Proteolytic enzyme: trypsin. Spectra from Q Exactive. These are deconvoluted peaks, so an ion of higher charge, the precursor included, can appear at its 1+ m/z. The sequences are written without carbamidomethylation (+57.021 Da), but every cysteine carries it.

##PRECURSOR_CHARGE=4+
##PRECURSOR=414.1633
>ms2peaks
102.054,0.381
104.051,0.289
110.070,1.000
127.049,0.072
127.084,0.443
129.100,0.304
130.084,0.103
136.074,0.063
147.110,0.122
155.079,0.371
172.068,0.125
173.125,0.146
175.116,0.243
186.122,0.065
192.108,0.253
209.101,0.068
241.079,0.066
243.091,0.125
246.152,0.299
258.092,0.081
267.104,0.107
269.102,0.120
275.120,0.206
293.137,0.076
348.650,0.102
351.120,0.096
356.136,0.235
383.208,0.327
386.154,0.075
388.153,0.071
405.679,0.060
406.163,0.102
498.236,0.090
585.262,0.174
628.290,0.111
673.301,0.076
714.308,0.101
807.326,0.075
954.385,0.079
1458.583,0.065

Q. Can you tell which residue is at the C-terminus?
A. R (arginine).

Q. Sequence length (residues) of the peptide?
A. A total of 13 residues.

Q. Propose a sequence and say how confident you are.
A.
1. MHHEM[Oxidation]EEESDHAR | 0.99

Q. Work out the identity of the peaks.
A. 102.054: immonium E, 104.051: immonium M, 110.070: immonium H, 175.116: y(1), 192.108: y(3)++, 209.101: int HA, 246.152: y(2), 267.104: int HE, 269.102: b(2), 275.120: int HH, 293.137: y(5)++, 348.650: y(6)-H2O++, 383.208: y(3), 388.153: b(3)-H2O, 406.163: b(3), 498.236: y(4), 585.262: y(5), 714.308: y(6), 954.385: y(8)-H2O, 1458.583: y(12)-CH4SO

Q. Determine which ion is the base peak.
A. m/z 110.070 corresponds to immonium H, i.e. the immonium ion of histidine.

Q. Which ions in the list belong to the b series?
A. b2 and b3.